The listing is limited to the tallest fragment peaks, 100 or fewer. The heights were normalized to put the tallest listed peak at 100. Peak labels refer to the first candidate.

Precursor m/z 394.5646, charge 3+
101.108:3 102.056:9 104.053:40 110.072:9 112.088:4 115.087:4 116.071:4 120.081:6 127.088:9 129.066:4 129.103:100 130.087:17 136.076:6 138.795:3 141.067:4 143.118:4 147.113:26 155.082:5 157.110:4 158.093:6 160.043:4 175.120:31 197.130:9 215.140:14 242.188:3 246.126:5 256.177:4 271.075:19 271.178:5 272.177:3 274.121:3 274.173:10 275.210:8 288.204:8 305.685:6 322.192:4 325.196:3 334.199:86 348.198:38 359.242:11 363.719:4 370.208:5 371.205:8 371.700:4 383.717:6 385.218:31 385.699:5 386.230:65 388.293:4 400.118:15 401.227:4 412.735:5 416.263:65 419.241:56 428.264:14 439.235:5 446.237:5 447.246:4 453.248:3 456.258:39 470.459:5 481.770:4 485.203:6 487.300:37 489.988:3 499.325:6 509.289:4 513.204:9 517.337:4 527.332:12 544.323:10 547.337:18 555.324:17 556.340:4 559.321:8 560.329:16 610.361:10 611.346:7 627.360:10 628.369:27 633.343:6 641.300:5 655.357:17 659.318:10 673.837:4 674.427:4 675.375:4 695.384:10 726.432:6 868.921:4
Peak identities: y4 = 416.263 | b4 = 456.258 | b7^2 = 348.198 | y5 = 487.300 | b3 = 385.218 | y1 = 175.120 | b5 = 555.324 | a4 = 428.264 | a5 = 527.332 | y3 = 359.242 | y7 = 627.360 | y6 = 544.323 | b7 = 695.384 | imm(E) = 102.056 | y2 = 288.204 | y1-NH3 = 158.093 | b8^2 = 383.717 | y8 = 726.432 | b4-NH3 = 439.235 | y2-NH3 = 271.178 | b2 = 256.177 | y8^2 = 363.719 | imm(R-NH3) = 112.088 | y1-H2O = 157.110
Proposed sequence: RVEAVT[-18.0106]GAGALR (0.90)
Explained intensity: 33%; Bonds covered: 10 of 11; From protein: Alanine--tRNA ligase (alaS, A0A1M6ID53); Location: 694-705; Observed mass: 1180.672 Da; Order not shown by the fragments: R1-V2

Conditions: Taxonomy: Desulfofundulus sp. TPOSR. Protease: trypsin. Fragmentation by HCD; spectra measured on Orbitrap Exploris 480.